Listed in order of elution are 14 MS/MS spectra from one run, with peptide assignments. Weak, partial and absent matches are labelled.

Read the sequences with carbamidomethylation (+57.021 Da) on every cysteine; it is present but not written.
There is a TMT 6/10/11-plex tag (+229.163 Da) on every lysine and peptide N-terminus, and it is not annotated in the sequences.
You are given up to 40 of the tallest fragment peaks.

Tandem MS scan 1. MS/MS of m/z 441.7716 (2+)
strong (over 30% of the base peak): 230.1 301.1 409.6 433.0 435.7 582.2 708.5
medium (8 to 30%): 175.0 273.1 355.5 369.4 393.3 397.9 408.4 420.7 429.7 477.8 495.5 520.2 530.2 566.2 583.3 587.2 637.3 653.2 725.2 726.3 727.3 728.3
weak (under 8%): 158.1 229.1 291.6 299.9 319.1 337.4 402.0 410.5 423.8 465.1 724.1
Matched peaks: 175.0: y1 +R; 582.2: y6; 291.6: y6^2; 301.1: b1 +A; 397.9: b2 +P; 566.2: b4 +PA; 637.3: b5 +A; 708.5: b6 +A; 158.1: y1-17; 229.1: y2-17; 299.9: y3-17; 273.1: a1; 433.0: parent-18^2; 583.3: y6 iso1
Proposed peptide: APPAAAR (98%)
Precursor neutral mass: 881.529 Da; Stretches of unproven order: P3-A4

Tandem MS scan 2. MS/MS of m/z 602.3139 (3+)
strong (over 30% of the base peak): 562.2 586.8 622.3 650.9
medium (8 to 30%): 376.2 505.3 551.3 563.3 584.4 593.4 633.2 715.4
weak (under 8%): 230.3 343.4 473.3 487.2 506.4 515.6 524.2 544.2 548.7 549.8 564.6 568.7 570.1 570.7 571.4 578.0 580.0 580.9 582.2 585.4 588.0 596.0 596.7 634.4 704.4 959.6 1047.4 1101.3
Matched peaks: 376.2: y1 +K; 505.3: y2 +E; 562.2: y3 +G; 633.2: y4 +A; 704.4: y5 +A; 515.6: b8^2; 551.3: b9^2 +A; 586.8: b10^2 +A; 622.3: b11^2 +A; 650.9: b12^2 +G; 544.2: y3-18; 593.4: y11-18^2; 584.4: b3-18; 715.4: b13^2 or y13-18^2; 506.4: y2 iso1; 563.3: y3 iso1; 585.4: b3-18 iso1; 634.4: y4 iso1
Proposed peptide: QPM[Oxidation]NAADGAAAGEK (90%)
Protein: Amino acid transporter heavy chain SLC3A2 (Slc3a2, P10852); Species: Mus musculus; Precursor neutral mass: 1803.920 Da; Stretches of unproven order: Q1-G8

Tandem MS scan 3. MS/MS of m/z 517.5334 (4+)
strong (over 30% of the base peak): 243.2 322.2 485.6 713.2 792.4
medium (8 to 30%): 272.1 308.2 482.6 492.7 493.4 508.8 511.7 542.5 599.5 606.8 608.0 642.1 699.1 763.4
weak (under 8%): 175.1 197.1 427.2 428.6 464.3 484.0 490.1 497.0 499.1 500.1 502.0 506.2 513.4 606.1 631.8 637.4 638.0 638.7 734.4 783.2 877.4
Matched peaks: 175.1: y1 +R; 272.1: y2 +P; 485.6: y4 +GR; 243.2: y4^2; 713.2: y13^2; 322.2: b3^2 +RQE; 606.8: b8^2; 642.1: b9^2 +A; 699.1: b10^2 +N; 734.4: b11^2 +A; 792.4: b12^2 +D; 492.7: y9^2 or b6^2; 542.5: y10^2 or b7^2
Proposed peptide: RQEPLMVQANADGRPR (99%)
Precursor neutral mass: 2066.104 Da; Stretches of unproven order: R1-E3, P4-Q8, G13-R14

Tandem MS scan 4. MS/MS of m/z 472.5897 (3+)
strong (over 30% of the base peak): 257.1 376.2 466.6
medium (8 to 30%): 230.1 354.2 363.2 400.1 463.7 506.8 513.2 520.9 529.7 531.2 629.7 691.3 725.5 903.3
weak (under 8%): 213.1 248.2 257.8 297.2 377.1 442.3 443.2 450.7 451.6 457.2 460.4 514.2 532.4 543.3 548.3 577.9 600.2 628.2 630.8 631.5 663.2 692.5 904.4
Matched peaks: 376.2: y1 +K; 513.2: y2 +H; 257.1: y2^2; 628.2: y3 +D; 363.2: y4^2 +P; 400.1: b2 +GL; 531.2: b3 +M; 691.3: b4 +C; 903.3: b6 +PD; 520.9: b7^2 +H; 354.2: y4-18^2; 466.6: parent-18^3; 377.1: y1 iso1; 514.2: y2 iso1; 692.5: b4 iso1; 904.4: b6 iso1
Proposed peptide: GLMCPDHK (99%)
Precursor neutral mass: 1414.747 Da; Stretches of unproven order: G1-L2

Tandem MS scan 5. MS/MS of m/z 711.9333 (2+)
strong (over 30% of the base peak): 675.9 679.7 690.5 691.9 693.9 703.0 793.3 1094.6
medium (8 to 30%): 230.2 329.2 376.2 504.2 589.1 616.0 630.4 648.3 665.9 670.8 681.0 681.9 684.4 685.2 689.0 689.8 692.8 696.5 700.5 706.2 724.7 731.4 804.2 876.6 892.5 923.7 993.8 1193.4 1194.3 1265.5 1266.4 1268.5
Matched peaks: 376.2: y1 +K; 504.2: y2 +Q; 793.3: y5 +TST; 892.5: y6 +V; 1094.6: y8 +TT; 329.2: b1 +V; 630.4: b4 +TTV; 731.4: b5 +T; 703.0: parent-18^2
Proposed peptide: VTTVTSTQK (99%)
Protein: KAT8 regulatory NSL complex subunit 3 (Kansl3, A2RSY1); Species: Mus musculus; Precursor neutral mass: 1421.852 Da; Stretches of unproven order: S6-T7

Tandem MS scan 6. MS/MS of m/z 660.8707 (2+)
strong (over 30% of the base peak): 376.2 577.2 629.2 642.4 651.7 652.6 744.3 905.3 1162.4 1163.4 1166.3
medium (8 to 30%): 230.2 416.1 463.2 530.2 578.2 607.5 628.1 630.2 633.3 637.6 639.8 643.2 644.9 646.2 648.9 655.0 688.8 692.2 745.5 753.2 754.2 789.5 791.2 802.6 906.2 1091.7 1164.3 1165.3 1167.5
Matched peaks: 376.2: y1 +K; 463.2: y2 +S; 577.2: y3 +N; 692.2: y4 +D; 791.2: y5 +V; 905.3: y6 +N; 416.1: b1 +W; 530.2: b2 +N; 629.2: b3 +V; 744.3: b4 +D; 651.7: parent-18^2; 652.6: parent-17^2; 578.2: y3 iso1; 630.2: b3 iso1; 906.2: y6 iso1
Proposed peptide: WNVDNSK (99%)
Protein: Golgin subfamily A member 5 (Golga5, Q9QYE6); Species: Mus musculus; Precursor neutral mass: 1319.727 Da; Stretches of unproven order: none

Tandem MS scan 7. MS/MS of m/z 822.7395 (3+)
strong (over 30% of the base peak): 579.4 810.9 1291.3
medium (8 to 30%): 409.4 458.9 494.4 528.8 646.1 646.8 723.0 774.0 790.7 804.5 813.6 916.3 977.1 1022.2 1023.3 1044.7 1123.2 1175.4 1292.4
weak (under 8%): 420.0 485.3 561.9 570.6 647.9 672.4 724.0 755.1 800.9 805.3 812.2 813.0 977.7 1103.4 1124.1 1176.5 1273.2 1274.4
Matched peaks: 420.0: y4; 1022.2: y9; 1123.2: y10 +T; 1291.3: y12 +PA; 916.3: b7; 1175.4: b10 +AST; 672.4: b12^2 +PA; 723.0: b13^2 +T; 646.1: y12^2 or y6-18; 1124.1: y10 iso1; 1176.5: b10 iso1; 1292.4: y12 iso1
Proposed peptide: VTTTNAVASTPATPTCEDASSR (60%)
Precursor neutral mass: 2465.197 Da

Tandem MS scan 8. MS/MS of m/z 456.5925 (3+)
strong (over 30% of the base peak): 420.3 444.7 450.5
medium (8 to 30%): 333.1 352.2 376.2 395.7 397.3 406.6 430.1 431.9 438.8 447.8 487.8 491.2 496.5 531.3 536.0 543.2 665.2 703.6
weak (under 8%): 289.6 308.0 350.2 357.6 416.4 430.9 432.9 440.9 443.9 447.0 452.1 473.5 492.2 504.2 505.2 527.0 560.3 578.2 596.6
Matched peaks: 376.2: y1 +K; 491.2: y2 +D; 578.2: y3 +S; 289.6: y3^2; 665.2: y4 +S; 333.1: y4^2; 430.1: b2 +IS; 543.2: b3 +I; 352.2: b4^2 +C; 395.7: b5^2 +S; 496.5: b7^2 +SD; 560.3: y3-18; 487.8: b7-18^2; 450.5: parent-18^3; 492.2: y2 iso1
Proposed peptide: ISICSSDK (99%)
Precursor neutral mass: 1366.756 Da; Stretches of unproven order: I1-S2

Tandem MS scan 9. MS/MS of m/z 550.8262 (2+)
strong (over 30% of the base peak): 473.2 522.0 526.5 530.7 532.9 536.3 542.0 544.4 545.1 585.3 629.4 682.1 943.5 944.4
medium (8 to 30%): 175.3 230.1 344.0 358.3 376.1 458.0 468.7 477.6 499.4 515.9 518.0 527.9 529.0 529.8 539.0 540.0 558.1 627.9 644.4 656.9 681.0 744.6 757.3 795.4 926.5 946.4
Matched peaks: 515.9: y4; 644.4: y5 +Q; 757.3: y6 +L; 344.0: b1 +N; 585.3: b3 +LQ; 682.1: b4 +P; 795.4: b5 +L; 926.5: b6 +M; 542.0: parent-18^2
Proposed peptide: NLQPLMR (99%)
Precursor neutral mass: 1099.638 Da; Stretches of unproven order: none

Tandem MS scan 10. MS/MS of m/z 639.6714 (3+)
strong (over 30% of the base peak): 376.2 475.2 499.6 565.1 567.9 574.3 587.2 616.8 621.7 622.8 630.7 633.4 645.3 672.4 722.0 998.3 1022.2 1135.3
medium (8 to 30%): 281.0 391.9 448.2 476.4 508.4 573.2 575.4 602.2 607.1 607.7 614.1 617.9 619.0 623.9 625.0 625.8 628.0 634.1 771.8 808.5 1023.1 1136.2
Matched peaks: 376.2: y1 +K; 475.2: y2 +V; 574.3: y3 +V; 645.3: y4 +A; 391.9: y5^2 +H; 448.2: y6^2 +L; 1022.2: b6; 1135.3: b7 +L; 567.9: b7^2; 672.4: b9^2 +HA; 722.0: b10^2 +V; 476.4: y2 iso1; 575.4: y3 iso1; 1023.1: b6 iso1; 1136.2: b7 iso1
Proposed peptide: EMCQEDLHAVVK (99%)
Protein: Glycosyltransferase 1 domain-containing protein 1 (Glt1d1, A4FUP9); Species: Mus musculus; Precursor neutral mass: 1915.992 Da; Stretches of unproven order: E1-D6

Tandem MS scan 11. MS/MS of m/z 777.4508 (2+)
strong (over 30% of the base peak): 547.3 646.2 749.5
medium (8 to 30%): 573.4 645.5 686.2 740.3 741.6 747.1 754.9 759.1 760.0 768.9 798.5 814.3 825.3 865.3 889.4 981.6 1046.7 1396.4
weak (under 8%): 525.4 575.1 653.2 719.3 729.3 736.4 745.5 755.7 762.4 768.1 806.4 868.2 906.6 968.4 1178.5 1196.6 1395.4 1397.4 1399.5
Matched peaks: 653.2: y3 +YNK; 740.3: y4 +S; 868.2: y5 +Q; 981.6: y6 +L; 573.4: b3 +ETL; 686.2: b4 +L; 814.3: b5 +Q
Proposed peptide: ETLLQSYNK (99%)
Precursor neutral mass: 1552.887 Da; Stretches of unproven order: E1-L3, Y7-K9

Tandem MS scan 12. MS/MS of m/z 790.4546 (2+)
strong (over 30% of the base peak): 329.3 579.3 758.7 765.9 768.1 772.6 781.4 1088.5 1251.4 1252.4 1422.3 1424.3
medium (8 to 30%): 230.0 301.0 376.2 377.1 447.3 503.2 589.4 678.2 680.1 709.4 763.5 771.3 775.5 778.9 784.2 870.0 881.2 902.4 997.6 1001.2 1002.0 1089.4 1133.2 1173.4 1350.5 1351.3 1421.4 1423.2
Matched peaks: 902.4: y8; 1088.5: y10 +SV; 1251.4: y11 +Y; 329.3: b1 +V; 579.3: b3 +YS; 678.2: b4 +V; 771.3: y7-17; 775.5: b5-17; 301.0: a1; 781.4: parent-18^2; 1089.4: y10 iso1; 1252.4: y11 iso1
Proposed peptide: VYSVNNVSVITR (90%)
Protein: Ankyrin repeat domain-containing protein 13A (Ankrd13a, Q80UP5); Species: Mus musculus; Precursor neutral mass: 1578.895 Da; Stretches of unproven order: N5-R12

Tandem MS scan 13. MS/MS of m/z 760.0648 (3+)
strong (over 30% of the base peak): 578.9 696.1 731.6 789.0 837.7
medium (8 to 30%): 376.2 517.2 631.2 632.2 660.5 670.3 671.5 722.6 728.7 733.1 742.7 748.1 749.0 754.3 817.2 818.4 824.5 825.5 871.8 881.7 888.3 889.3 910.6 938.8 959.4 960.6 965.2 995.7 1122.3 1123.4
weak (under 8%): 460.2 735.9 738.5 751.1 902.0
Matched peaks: 460.2: y4; 517.2: y5 +G; 631.2: y6 +N; 817.2: y7 +W; 888.3: y8 +A; 959.4: y9 +A; 1122.3: y10 +Y; 670.3: b5; 578.9: b10^2; 660.5: b11^2 +Y; 696.1: b12^2 +A; 731.6: b13^2 +A; 824.5: b14^2 +W; 938.8: b17^2 +NGG; 754.3: parent-18^3; 671.5: b5 iso1; 1123.4: y10 iso1
Proposed peptide: GAQIASTGQLYAAWNGGLDR (90%)
Protein: Brevican core protein (Bcan, Q61361); Species: Mus musculus; Precursor neutral mass: 2277.173 Da; Stretches of unproven order: G1-A5, S6-L10, L18-R20

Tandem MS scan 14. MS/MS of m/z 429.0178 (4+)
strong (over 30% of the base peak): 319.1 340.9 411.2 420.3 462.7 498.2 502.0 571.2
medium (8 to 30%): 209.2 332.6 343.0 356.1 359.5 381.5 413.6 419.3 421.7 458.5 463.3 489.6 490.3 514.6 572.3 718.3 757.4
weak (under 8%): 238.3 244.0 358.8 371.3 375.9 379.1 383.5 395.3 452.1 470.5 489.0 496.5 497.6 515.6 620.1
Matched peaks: 238.3: y2^2 +VK; 356.1: y4^2 +VH; 462.7: y6^2 +NV; 498.2: y7^2 +A; 332.6: y7^3; 419.3: y9^3 +LF; 343.0: b1 +L; 571.2: b3 +DL; 718.3: b4 +F; 395.3: b5^2 +A; 502.0: b7^2 +NV; 572.3: b3 iso1
Proposed peptide: LDLFANVVHVK (99%)
Precursor neutral mass: 1712.042 Da; Stretches of unproven order: N6-V7, V8-H9, V10-K11

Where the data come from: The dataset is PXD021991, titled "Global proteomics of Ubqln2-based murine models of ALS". The study covers Homo sapiens and Mus musculus. Sample conditions: material: hippocampus; tmt channels: Ubqln2 knockout and wild type littermates mixed; method: TMT10-plex SPS-MS3, Orbitrap Fusion; fraction: 11. Protein cleavage by trypsin. Ions fragmented via CID. Expect fragment mass errors of up to 0.5 m/z.